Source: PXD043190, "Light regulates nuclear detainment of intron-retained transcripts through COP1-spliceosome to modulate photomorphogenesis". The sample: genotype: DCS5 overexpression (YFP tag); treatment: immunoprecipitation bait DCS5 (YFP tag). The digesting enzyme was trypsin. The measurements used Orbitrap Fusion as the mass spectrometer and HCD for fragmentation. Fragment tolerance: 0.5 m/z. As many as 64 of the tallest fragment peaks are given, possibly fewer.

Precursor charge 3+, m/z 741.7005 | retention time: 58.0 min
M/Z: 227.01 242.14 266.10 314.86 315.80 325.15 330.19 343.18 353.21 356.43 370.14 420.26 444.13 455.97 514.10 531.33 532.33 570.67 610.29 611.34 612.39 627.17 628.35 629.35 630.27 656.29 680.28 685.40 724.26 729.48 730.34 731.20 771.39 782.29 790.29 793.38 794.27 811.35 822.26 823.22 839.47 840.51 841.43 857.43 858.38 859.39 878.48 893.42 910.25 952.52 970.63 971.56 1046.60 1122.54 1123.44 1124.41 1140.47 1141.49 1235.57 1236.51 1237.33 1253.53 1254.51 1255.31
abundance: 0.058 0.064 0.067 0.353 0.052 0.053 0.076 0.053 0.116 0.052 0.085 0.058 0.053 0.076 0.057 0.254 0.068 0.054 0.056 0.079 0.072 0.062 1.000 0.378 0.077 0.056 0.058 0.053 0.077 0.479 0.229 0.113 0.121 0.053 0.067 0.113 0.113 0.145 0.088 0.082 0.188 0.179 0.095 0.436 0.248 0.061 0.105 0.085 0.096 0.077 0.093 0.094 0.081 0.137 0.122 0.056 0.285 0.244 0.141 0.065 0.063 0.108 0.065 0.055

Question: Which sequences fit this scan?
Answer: {"QPGSPETNVDDLLQTPPATSR": "99%"}

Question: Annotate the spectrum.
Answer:
628.35,y6
729.48,y7
857.43,y8
629.35,y6 isotope
314.86,y6^2
1140.47,b11
531.33,y5
858.38,y8 isotope
1141.49,b11 isotope
730.34,y7 isotope
839.47,y8-H2O
811.35,b8
1235.57,b12-H2O
1122.54,b11-H2O
1123.44,b11-H2O isotope
353.21,b4-NH3
794.27,b8-NH3
793.38,b8-H2O
1253.53,b12
970.63,y9
370.14,b4
893.42,b9-NH3
611.34,y6-NH3
952.52,y9-H2O
532.33,y5 isotope
1254.51,b12 isotope
680.28,b7-NH3
610.29,y6-H2O
570.67,b11^2

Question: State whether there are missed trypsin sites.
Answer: It has none.

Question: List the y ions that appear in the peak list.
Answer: y5, y6, y7, y8 and y9.

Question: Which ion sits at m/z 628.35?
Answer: At m/z 628.35 the ion is y6, which denotes the last 6 residues (PPATSR), charge 1+.